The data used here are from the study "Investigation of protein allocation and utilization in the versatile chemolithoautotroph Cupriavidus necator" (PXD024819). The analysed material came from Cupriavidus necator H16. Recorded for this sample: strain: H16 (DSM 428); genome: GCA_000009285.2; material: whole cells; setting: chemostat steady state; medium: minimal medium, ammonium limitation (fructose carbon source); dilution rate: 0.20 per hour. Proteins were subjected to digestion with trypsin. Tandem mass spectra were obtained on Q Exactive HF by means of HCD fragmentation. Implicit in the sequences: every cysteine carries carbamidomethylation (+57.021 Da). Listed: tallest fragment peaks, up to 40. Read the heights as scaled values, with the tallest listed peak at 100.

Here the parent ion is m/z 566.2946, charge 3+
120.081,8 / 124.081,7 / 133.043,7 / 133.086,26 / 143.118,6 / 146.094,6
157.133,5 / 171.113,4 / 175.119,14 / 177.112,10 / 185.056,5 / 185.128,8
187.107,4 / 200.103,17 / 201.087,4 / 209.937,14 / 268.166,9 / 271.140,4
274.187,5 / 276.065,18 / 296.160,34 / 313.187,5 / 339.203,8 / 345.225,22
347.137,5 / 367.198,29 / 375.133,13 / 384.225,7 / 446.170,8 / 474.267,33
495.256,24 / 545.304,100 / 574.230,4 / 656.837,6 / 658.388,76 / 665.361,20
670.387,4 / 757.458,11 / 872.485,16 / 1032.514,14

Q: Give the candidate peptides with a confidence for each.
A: [-17.0265]-QALAQAVCDVIAEAVR
Conf.: confident

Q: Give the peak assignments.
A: {"133.043": "imm(C(cam))", "143.118": "int. AV-CO", "157.133": "int. AL-CO", "171.113": "int. AV", "175.119": "y1", "185.128": "int. AL", "200.103": "int. AQ", "201.087": "int. AE", "268.166": "a3", "271.140": "int. AQA", "274.187": "y2", "276.065": "int. CD", "296.160": "b3", "313.187": "int. LAQ", "339.203": "a4", "345.225": "y3", "367.198": "b4", "375.133": "int. VCD", "384.225": "int. ALAQ", "446.170": "int. AVCD", "474.267": "y4", "495.256": "b5", "545.304": "y5", "656.837": "y12-H2O^2", "658.388": "y6", "665.361": "b7", "757.458": "y7", "872.485": "y8", "1032.514": "y9"}

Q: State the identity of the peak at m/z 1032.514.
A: mz=1032.514; ion=y9; description=the last 9 residues (CDVIAEAVR), charge 1+

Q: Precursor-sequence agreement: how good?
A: The calculated m/z equals 566.2944; accordingly, the error equals +0.3 ppm.